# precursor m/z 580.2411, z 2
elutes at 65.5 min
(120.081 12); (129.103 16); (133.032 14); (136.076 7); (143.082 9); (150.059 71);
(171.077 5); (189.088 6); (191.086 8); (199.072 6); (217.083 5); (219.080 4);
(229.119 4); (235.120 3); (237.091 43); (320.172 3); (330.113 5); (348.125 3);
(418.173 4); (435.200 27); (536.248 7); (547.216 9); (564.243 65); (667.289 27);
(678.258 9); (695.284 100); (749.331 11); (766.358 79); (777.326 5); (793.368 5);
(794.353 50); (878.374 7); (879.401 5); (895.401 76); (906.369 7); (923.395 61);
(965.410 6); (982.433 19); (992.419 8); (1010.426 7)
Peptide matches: {"RYDEMVESM": "high"}
Precursor error: -0.8 ppm
Bond coverage: 7 of 8
Taxon: Homo sapiens
Observed mass: 1158.468 Da
Assigned peaks:
Y immonium 136.076
y1 150.059
internal-ES-CO 189.088
internal-ES-H2O 199.072
internal-ES 217.083
y2-H2O 219.080
internal-VE 229.119
y2 237.091
b2 320.172
y3-H2O 348.125
b3-NH3 418.173
b3 435.200
a4 536.248
b4-NH3 547.216
b4 564.243
a5 667.289
b5-NH3 678.258
b5 695.284
a6 766.358
b6-NH3 777.326
b6 794.353
a7 895.401
b7-NH3 906.369
b7 923.395
a8 982.433
b8-H2O 992.419
b8 1010.426

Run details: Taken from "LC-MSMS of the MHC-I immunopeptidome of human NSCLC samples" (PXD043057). Sample species: Homo sapiens. Conditions of this sample: material: lung tumor tissue; clinical group: non-small cell lung carcinoma; extract: MHC class I immunoprecipitation (W6/32), eluted peptides. Enzyme field: none; sample not digested. Acquisition instrument: orbitrap.